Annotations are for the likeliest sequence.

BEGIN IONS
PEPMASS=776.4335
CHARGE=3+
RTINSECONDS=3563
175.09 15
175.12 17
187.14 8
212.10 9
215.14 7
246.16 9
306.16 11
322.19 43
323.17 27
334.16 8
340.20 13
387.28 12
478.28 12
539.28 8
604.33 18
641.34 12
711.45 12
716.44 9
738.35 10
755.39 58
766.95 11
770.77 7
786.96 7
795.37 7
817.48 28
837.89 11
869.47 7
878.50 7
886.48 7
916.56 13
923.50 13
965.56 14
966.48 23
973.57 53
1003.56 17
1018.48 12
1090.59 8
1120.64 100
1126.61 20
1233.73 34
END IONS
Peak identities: 1120.64 y10+ | 755.39 b6+ | 973.57 y9+ | 322.19 b2+ | 1233.73 y11+ | 817.48 y7+ | 966.48 b8+ | 604.33 b10++ | 1003.56 y18++ | 175.12 y1+ | 340.20 internal PNK | 641.34 b5+ | 387.28 y3+ | 478.28 b4+ | 212.10 internal NP | 716.44 y6+ | 187.14 internal TL-CO | 539.28 b9-NH3++ | 786.96 y14++ | 215.14 internal TL | 770.77 parent-NH3+++
Candidate peptides:
1. K[Propionyl]HGVYNPNKIFGVTTLDIVR: fair
2. [Propionyl]-KHGVYNPNKIFGVTTLDIVR: speculative
The site of the modification is ambiguous.
Protein's organism: Homo sapiens

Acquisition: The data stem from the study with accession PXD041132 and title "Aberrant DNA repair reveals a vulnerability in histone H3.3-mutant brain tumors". Species: Homo sapiens. Sample details: strain: U2OS; material: cells (histone gel bands from total extract). Digestion of the proteins employed trypsin. For these measurements the instrument was Q Exactive HF and fragmentation was done by HCD.